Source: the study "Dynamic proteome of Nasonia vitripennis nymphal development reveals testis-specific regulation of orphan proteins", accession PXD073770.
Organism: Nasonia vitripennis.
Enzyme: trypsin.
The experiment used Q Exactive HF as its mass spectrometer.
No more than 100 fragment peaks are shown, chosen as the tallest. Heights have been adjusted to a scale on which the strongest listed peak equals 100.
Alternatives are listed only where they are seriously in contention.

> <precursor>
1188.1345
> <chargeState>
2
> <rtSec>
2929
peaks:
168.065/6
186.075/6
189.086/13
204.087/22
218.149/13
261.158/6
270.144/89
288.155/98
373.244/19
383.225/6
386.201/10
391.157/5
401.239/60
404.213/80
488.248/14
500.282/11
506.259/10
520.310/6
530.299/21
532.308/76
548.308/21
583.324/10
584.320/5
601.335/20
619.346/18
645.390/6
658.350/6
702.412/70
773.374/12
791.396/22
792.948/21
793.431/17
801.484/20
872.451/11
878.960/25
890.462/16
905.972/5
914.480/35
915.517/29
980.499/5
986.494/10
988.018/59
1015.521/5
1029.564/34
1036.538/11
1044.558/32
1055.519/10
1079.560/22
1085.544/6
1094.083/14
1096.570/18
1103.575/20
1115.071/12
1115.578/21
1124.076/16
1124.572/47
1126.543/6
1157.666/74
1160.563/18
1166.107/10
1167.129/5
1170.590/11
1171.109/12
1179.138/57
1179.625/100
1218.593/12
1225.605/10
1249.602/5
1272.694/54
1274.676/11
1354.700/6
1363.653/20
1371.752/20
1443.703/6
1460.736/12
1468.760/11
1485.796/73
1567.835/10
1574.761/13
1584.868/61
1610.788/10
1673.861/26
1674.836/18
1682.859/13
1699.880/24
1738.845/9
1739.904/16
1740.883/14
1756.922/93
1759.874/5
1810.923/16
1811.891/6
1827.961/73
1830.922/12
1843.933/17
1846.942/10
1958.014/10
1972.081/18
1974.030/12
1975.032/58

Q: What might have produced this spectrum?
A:
* TSVIFAGDVNVDKNNVGIKGEAK	0.99

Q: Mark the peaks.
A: 189.086 is b2, 218.149 is y2, 261.158 is int IF, 270.144 is b3-H2O, 288.155 is b3, 373.244 is a4, 383.225 is b4-H2O, 386.201 is y4-H2O, 401.239 is b4, 404.213 is y4, 520.310 is a5, 530.299 is b5-H2O, 532.308 is y5, 548.308 is b5, 601.335 is b6-H2O, 619.346 is b6, 645.390 is y6, 658.350 is b7-H2O, 702.412 is y7, 773.374 is b8-H2O, 791.396 is b8, 792.948 is y15^2, 801.484 is y8, 872.451 is b9-H2O, 878.960 is y17^2, 890.462 is b9, 905.972 is y18-NH3^2, 914.480 is y18^2, 915.517 is y9, 986.494 is b10-H2O, 988.018 is y19^2, 1029.564 is y10, 1044.558 is y20^2, 1079.560 is b21^2, 1085.544 is b11-H2O, 1094.083 is y21^2, 1103.575 is b11, 1115.071 is b22^2, 1115.578 is b22^2 M+1, 1157.666 is y11, 1179.138 is prec-H2O^2, 1179.625 is prec-NH3^2, 1218.593 is b12, 1272.694 is y12, 1371.752 is y13, 1443.703 is b14-NH3, 1460.736 is b14, 1468.760 is y14-NH3, 1485.796 is y14, 1567.835 is y15-NH3, 1574.761 is b15, 1584.868 is y15, 1673.861 is b16, 1682.859 is y16-NH3, 1699.880 is y16, 1739.904 is y17-NH3, 1756.922 is y17, 1810.923 is y18-NH3, 1827.961 is y18, 1843.933 is b18, 1958.014 is y19-NH3, 1972.081 is b19, 1975.032 is y19

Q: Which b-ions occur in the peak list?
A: b2, b3, b4, b5, b6, b8, b9, b11, b12, b14, b15, b16, b18, b19, b21 and b22.

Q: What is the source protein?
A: Apolipophorins (100120378, A0A7M7G5E8), residues 2194 to 2216.

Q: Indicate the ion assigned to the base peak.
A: The ion observed at m/z 1179.625 is prec-NH3^2. It represents the whole peptide after loss of ammonia.

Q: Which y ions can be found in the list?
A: y2, y4, y5, y6, y7, y8, y9, y10, y11, y12, y13, y14, y15, y16, y17, y18, y19, y20 and y21.